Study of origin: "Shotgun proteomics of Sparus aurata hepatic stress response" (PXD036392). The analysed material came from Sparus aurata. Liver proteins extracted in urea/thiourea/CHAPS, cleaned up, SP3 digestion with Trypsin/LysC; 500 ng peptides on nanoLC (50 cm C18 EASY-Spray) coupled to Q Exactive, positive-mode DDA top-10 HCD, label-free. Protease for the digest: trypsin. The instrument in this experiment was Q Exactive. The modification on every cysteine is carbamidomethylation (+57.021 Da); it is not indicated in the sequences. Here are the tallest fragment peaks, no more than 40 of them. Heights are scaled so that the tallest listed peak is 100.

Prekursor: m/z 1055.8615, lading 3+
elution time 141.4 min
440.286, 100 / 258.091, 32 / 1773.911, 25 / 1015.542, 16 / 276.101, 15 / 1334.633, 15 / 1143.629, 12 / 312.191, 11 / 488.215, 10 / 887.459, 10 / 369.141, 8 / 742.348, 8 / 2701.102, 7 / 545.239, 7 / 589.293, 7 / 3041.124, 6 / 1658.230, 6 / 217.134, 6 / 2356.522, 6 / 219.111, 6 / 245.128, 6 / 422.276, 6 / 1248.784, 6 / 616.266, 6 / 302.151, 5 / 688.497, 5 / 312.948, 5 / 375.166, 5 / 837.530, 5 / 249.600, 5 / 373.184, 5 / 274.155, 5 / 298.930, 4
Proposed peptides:
  GSMVGPFQDAAFALPISSMDKPVYTDPPVK (0.60)
Peak annotations:
  440.286 y4
  1015.542 y9
  1143.629 y10
  1773.911 y16
  887.459 y16 2+
  276.101 b3
  375.166 b4
  422.276 y4-H2O
  258.091 b3-H2O
  217.134 internal PF-CO
  219.111 internal AF
  245.128 internal PF
  302.151 internal GPF
  373.184 internal PFQ
  488.215 internal PFQD